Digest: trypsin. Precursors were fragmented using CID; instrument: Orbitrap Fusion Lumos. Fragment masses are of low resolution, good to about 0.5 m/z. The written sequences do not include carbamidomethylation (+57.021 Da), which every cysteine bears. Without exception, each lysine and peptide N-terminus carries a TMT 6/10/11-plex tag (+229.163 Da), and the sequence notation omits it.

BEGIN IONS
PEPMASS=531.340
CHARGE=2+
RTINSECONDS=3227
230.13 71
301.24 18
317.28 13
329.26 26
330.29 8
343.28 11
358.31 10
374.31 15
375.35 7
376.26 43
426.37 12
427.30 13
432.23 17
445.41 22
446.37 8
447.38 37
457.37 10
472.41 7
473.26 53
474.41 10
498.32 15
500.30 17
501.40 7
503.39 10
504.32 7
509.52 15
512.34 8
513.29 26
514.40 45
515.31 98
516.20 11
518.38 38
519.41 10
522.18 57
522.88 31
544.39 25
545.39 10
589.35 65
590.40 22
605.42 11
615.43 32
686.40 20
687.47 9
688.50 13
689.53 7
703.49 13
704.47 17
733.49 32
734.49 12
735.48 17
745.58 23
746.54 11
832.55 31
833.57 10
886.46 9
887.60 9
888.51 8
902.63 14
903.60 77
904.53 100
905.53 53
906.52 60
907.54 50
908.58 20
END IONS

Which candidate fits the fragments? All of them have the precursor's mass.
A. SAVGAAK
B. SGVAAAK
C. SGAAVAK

Candidate B. The number of matched b and y ions is 8 for A, 12 for B and 10 for C.

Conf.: secure
Identified fragments: 376.26 [y1], 447.38 [y2], 518.38 [y3], 589.35 [y4], 688.50 [y5], 745.58 [y6], 317.28 [b1], 374.31 [b2], 473.26 [b3], 544.39 [b4], 615.43 [b5], 686.40 [b6], 358.31 [y1-H2O], 500.30 [y3-H2O], 445.41 [a3], 522.18 [precursor-H2O++], 474.41 [b3 M+1], 519.41 [y3 M+1], 545.39 [b4 M+1], 590.40 [y4 M+1], 687.47 [b6 M+1], 689.53 [y5 M+1], 746.54 [y6 M+1]